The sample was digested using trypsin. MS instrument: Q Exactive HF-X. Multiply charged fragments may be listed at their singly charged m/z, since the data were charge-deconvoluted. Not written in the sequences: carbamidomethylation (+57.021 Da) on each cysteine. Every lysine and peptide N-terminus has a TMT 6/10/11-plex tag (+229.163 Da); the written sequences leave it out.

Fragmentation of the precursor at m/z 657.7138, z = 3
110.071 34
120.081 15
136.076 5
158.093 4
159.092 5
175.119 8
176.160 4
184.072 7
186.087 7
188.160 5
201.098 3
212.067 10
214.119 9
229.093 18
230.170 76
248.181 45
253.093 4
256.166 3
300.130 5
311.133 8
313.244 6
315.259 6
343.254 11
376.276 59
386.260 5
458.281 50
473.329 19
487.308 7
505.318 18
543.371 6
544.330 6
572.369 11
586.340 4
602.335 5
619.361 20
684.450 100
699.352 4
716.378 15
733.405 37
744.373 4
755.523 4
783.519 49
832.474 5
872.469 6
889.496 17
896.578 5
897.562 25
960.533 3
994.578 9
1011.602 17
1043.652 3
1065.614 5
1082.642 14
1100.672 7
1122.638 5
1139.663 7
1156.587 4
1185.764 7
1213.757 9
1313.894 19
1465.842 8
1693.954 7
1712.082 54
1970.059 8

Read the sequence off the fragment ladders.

The precursor, m/z 657.7138 with charge state 3+, has neutral mass 1970.120 Da.

Take water plus a proton (19.018) as the start and read the y series from the C-terminus:
y1 376.276: +357.258 = K(+229.16)
y2 505.318: +129.042 = E
y3 619.361: +114.043 = N
y4 733.405: +114.044 = N
y5 832.474: +99.069 = V
y6 889.496: +57.022 = G
y7 960.533: +71.037 = A
The whole peptide (MH+) lies 1010.59 above the last y ion, matching a gap (residues unknown)

b ladder, starting at 1.007 for a proton, read from the N-terminus:
b1 343.254: +342.247 = L/I with the terminal +229.16
b2 458.281: +115.027 = D
b4 684.450: +226.169 = possibly L/I + L/I
b5 783.519: +99.069 = V
b6 897.562: +114.043 = N
b7 1011.602: +114.040 = N
b8 1082.642: +71.040 = A
b9 1139.663: +57.021 = G

Result: LD(226.169 Da)VNNAGVNNEK, incomplete where a mass is shown. Each L may be isoleucine.

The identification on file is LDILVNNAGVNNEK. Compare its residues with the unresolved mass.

The gap of 226.169 is IL, calculated 226.168.
The peptide's calculated mass is 1970.120 Da.

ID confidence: 99%
Ions assigned: 684.450 is b4; 230.170 is tag ion; 376.276 is y1; 458.281 is b2; 783.519 is b5; 733.405 is y4; 897.562 is b6; 619.361 is y3; 505.318 is y2; 229.093 is NN internal; 889.496 is y6; 1011.602 is b7; 716.378 is y4-17; 1082.642 is b8; 343.254 is b1; 994.578 is b7-17; 214.119 is VN internal; 487.308 is y2-18; 186.087 is NA internal; 1139.663 is b9; 315.259 is a1; 872.469 is y6-17; 543.371 is a3; 1065.614 is b8-17; 1122.638 is b9-17; 300.130 is NNA internal; 602.335 is y3-17; 832.474 is y5; 755.523 is a5; 158.093 is NA-28 internal; 960.533 is y7; 201.098 is NN-28 internal